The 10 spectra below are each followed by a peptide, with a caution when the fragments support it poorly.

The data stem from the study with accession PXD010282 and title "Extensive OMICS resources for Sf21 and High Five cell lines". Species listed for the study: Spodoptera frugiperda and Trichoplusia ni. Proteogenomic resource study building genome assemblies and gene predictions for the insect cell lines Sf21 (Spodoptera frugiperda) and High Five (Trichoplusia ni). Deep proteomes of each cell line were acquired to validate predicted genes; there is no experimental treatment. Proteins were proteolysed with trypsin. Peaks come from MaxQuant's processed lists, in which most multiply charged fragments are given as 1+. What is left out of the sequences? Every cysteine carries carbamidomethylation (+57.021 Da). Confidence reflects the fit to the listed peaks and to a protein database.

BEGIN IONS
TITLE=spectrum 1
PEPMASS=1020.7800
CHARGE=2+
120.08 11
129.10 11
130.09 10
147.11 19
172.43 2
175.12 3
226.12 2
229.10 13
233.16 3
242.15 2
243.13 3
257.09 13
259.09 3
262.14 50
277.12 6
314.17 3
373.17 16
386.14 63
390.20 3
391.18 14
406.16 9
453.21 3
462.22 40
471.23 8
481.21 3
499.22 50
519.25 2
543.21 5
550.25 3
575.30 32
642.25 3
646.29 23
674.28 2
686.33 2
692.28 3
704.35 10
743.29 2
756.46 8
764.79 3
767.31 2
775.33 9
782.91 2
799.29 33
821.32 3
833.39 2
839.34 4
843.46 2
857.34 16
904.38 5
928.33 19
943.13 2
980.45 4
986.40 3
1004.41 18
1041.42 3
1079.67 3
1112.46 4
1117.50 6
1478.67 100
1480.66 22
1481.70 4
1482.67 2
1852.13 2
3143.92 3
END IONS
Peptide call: not identified

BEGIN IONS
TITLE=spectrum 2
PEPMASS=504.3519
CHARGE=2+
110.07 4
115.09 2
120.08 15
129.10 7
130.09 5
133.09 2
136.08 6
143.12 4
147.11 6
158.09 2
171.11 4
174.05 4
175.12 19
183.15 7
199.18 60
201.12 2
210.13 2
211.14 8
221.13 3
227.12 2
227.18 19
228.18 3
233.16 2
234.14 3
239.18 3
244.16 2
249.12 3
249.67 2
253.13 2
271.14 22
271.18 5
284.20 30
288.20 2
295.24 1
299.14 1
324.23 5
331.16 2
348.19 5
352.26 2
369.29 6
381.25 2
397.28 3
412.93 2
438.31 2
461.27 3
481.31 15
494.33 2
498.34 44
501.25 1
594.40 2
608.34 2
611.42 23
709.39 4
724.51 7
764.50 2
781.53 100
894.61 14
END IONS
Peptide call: LLGLLPLLR (high, 98%)
Error: -1.0 ppm | Residues whose order the peaks leave open: P6-L7
What each peak is:
  143.12 LG-CO internal
  158.09 y1-NH3
  171.11 LG internal
  175.12 y1
  183.15 LP-CO internal
  199.18 a2
  211.14 LP internal
  227.18 b2
  249.67 y4 2+
  271.18 y2-NH3
  284.20 b3
  288.20 y2
  324.23 LLP internal
  369.29 a4
  381.25 GLLP internal
  397.28 b4
  481.31 y4-NH3
  498.34 y4
  594.40 y5-NH3
  611.42 y5
  724.51 y6
  764.50 y7-NH3
  781.53 y7
  894.61 y8

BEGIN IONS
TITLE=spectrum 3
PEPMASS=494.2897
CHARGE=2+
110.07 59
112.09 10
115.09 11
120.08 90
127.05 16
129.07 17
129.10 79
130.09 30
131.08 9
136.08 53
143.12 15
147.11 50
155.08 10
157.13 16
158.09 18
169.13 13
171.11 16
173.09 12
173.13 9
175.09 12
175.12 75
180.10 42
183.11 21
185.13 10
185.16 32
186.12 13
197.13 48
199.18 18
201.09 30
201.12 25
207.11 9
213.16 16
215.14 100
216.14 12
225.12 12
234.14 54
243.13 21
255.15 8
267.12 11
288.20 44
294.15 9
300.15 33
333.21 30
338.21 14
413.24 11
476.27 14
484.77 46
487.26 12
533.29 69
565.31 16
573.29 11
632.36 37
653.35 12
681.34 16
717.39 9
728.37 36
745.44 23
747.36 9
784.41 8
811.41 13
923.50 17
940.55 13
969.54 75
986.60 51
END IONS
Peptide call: EILVAEVSK (fairly high, 95%)
Error: +0.0 ppm | Residues whose order the peaks leave open: E1-I2, A5-E6
What each peak is:
  129.10 y1-H2O
  130.09 y1-NH3
  147.11 y1
  215.14 a2
  216.14 y2-H2O
  225.12 b2-H2O
  234.14 y2
  243.13 b2
  300.15 VAE internal
  333.21 y3
  338.21 b3-H2O
  413.24 LVAE internal
  533.29 y5
  632.36 y6
  745.44 y7

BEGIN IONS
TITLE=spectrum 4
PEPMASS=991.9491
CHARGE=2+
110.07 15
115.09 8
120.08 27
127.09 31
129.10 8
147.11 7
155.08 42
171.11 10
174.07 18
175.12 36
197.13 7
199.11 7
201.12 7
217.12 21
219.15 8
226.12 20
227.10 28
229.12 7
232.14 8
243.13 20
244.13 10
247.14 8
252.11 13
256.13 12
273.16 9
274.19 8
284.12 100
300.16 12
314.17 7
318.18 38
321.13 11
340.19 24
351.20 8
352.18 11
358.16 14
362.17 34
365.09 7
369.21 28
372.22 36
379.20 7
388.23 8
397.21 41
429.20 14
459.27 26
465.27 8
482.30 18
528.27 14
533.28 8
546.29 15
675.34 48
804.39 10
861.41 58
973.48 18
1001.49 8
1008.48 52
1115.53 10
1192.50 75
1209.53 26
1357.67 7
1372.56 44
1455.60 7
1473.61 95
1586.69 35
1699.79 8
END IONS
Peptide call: IDPADEMSWQHYLYSK (low, 40%)
What each peak is:
  110.07 imm(H)
  129.10 y1-H2O
  147.11 y1
  201.12 a2
  217.12 y2-NH3
  229.12 b2
  369.21 a4
  379.20 b4-H2O
  397.21 b4
  1455.60 b12-H2O
  1473.61 b12
  1586.69 b13

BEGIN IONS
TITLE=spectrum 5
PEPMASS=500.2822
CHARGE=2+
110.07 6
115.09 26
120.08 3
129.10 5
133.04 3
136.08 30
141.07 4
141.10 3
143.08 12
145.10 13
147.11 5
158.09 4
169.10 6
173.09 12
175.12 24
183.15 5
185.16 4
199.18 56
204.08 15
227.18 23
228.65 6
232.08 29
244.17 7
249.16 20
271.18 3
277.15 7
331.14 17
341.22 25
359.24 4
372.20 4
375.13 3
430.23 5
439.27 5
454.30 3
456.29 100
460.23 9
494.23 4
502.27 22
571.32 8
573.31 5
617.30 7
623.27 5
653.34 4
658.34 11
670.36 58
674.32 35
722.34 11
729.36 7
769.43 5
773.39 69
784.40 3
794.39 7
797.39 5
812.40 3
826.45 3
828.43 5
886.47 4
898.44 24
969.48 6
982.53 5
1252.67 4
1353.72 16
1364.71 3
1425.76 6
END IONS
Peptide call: unknown

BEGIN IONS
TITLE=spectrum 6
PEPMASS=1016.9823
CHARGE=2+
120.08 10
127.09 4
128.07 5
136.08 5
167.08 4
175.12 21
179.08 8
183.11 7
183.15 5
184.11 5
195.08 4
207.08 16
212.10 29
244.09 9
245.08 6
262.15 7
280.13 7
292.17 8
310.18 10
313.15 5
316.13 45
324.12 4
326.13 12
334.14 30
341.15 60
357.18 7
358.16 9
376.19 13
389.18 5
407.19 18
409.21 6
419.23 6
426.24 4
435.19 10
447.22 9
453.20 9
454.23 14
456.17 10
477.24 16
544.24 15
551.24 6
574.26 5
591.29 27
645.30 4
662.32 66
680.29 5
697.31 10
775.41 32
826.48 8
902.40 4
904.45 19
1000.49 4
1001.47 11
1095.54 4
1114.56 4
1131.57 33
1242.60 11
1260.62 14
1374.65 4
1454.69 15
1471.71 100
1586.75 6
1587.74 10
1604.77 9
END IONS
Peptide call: none found

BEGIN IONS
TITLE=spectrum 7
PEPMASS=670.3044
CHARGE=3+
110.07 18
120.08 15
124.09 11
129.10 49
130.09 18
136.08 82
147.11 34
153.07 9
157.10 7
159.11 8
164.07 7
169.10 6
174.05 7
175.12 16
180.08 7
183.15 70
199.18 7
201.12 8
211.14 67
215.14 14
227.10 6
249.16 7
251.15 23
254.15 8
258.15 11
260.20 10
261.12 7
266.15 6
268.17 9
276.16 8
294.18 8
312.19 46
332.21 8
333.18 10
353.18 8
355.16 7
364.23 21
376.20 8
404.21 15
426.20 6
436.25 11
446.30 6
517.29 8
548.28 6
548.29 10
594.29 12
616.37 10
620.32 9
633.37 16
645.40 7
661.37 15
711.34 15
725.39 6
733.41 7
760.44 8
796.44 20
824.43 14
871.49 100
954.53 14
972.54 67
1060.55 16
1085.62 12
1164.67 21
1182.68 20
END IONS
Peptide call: unassigned

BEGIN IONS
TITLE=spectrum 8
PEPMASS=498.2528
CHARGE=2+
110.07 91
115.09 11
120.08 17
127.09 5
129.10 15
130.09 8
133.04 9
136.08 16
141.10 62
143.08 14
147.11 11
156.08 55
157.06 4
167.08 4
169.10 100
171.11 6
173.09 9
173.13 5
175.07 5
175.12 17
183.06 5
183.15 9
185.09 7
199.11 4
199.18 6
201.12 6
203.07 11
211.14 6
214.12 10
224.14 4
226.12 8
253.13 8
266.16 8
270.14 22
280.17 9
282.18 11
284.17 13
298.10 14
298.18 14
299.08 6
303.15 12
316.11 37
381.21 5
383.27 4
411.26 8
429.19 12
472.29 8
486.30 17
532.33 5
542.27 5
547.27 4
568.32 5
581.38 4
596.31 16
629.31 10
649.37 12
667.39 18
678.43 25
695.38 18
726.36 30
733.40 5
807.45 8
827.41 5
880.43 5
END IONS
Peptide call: unidentified

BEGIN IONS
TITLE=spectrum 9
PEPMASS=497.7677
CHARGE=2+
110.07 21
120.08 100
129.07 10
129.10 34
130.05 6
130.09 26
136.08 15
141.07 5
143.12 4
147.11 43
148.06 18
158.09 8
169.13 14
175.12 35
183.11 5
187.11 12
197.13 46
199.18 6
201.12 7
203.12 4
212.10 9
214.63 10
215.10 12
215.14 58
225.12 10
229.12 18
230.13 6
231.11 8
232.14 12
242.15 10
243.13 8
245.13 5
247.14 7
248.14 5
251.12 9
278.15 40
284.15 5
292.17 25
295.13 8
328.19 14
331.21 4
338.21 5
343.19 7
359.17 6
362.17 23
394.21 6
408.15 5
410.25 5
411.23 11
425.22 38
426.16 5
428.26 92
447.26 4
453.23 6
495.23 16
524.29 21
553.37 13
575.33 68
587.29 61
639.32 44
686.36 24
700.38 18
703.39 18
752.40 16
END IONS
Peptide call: ELIDVFMK (high, 98%)
Error: +0.3 ppm | Residues whose order the peaks leave open: E1-L2
What each peak is:
  120.08 imm(F)
  129.10 y1-H2O
  130.09 y1-NH3
  147.11 y1
  215.14 a2
  225.12 b2-H2O
  243.13 b2
  278.15 y2
  328.19 IDV internal
  338.21 b3-H2O
  362.17 DVF internal
  425.22 y3
  453.23 b4-H2O
  524.29 y4
  639.32 y5
  752.40 y6

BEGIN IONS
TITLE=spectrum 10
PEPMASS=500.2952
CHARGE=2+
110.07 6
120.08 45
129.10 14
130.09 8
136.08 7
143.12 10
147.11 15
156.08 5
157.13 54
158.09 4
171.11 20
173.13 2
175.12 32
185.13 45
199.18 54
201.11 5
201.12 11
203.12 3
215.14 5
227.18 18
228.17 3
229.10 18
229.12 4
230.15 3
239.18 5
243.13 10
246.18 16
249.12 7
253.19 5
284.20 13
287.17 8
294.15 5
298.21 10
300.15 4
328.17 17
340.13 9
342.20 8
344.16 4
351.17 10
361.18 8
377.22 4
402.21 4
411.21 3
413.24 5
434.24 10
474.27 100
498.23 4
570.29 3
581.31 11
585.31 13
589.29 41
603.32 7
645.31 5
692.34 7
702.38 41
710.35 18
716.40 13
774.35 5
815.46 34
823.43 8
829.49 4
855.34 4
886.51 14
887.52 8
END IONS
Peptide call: ALLLDLADR (fairly high, 95%)
Error: -0.2 ppm | Residues whose order the peaks leave open: A1-L2, A7-D8
What each peak is:
  157.13 a2
  158.09 y1-NH3
  175.12 y1
  185.13 b2
  199.18 LL-CO internal
  201.12 LD-CO internal
  227.18 LL internal
  229.12 LD internal
  298.21 b3
  342.20 LLD internal
  344.16 y3-NH3
  361.18 y3
  413.24 LDLA internal
  474.27 y4
  589.29 y5
  702.38 y6
  815.46 y7